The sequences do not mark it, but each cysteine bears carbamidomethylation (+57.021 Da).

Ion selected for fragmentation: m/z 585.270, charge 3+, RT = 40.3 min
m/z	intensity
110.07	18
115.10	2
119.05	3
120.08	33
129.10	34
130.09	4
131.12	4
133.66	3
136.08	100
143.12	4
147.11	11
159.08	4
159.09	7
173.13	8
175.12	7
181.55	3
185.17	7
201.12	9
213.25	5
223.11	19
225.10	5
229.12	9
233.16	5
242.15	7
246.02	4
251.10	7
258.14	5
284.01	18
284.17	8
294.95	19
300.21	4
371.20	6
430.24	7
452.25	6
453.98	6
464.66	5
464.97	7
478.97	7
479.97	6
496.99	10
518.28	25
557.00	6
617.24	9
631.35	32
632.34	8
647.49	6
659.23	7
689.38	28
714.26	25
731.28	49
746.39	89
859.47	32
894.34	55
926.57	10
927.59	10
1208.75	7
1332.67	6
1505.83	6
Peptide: KDDEENYLDLFSHK picked at isotope +1 [strong, 85%] or KDDEEN[Deamidated]YLDLFSHK [very weak, 5%]
A deamidated peptide is hard to tell from a heavier isotope of the unmodified one.
Calculated monoisotopic mass: 1751.8002 Da | Cleavages seen: 9 of 13 | Source protein: KH domain-containing, RNA-binding, signal transduction-associated protein 1 (KHDRBS1, Q07666) | Taxon: Homo sapiens | Observed mass: 1752.788 Da (M+1 peak)
What each peak is (best match):
ion	m/z
H immonium	110.07
F immonium	120.08
y1-H2O	129.10
y1-NH3	130.09
Y immonium	136.08
y1	147.11
internal LD-CO	201.12
internal SH	225.10
internal LD	229.12
y2	284.17
y3	371.20
y7++	430.24
y4	518.28
b5	617.24
y5	631.35
b6-NH3	714.26
b6	731.28
y6	746.39
y7	859.47
b7	894.34

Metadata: The sample was prepared from Homo sapiens. Proteins were digested with trypsin. The fragments were produced by HCD.